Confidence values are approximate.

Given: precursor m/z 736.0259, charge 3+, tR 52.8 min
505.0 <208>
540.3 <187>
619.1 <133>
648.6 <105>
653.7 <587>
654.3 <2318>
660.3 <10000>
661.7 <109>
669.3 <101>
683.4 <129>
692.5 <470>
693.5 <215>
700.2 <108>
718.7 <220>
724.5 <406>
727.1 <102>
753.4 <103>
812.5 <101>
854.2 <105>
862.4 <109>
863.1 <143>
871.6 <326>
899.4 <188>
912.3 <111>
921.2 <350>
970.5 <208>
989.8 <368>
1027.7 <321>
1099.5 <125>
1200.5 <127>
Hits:
* MPHVQYIHTEASESLC[+57.0215]GLK[+6.0201] (very high)
PTMs: carbamidomethylation on C16 and a heavy SILAC label on K19; Theoretical neutral mass: 2205.0654 Da; Bond coverage: 8 of 18; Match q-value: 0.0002; Source protein: Metalloproteinase inhibitor 3 (Timp3, P39876); Protein positions: 76-94; Protein's organism: Mus musculus; Neutral mass: 2205.056 Da; Order taken from the database: Q5-T9, S12-L18
Identified fragments:
| m/z | ion |
|---|---|
| 970.5 | y9 |
| 1099.5 | y10 |
| 871.6 | y15^2 |
| 921.2 | y16^2 |
| 989.8 | y17^2 |
| 692.5 | y18^3 |
| 654.3 | b11^2 |
| 1027.7 | b18^2 |
| 660.3 | y17^3 or y12-18^2 |

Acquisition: The sample is from Mus musculus. Protease used: trypsin. Spectra from LTQ Orbitrap. Fragment tolerance: 0.5 m/z.